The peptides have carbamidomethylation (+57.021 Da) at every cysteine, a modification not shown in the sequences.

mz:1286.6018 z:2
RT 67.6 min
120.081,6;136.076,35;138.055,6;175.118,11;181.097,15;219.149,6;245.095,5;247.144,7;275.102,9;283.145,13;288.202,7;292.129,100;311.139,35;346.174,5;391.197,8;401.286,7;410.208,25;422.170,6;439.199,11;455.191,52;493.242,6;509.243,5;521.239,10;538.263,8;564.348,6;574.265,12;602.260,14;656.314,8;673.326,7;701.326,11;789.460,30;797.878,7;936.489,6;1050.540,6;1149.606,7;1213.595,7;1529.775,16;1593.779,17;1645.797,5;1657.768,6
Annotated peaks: imm(F) (120.081), imm(Y) (136.076), y1 (175.118), internal-FV-28 (219.149), internal-PM[+15.9949] (245.095), internal-FV (247.144), b2-17 (275.102), internal-YF-28 (283.145), y2 (288.202), b2 (292.129), internal-YF (311.139), y3 (401.286), internal-YFV (410.208), internal-QYF (439.199), b3 (455.191), internal-QYFV (538.263), y4 (564.348), a4 (574.265), b4 (602.260), b5 (701.326), y6 (789.460), y7 (936.489), y8 (1050.540), y9-64 (1149.606), y9 (1213.595), y13 (1657.768)
Interpretation: YQYFVVDPM[+15.9949]AEYNM[+15.9949]PQYILR (prob. 0.99)
Formula: C119H170N26O34S2
Calculated monoisotopic mass: 2571.1814 Da
Order not fixed by the main ion series: Y1-Q2, V6-D7, P8-E11, P15-Q16

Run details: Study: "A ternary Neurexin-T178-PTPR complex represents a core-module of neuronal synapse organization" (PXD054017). The study's record names Mus musculus and Rattus norvegicus. The sample was digested using trypsin.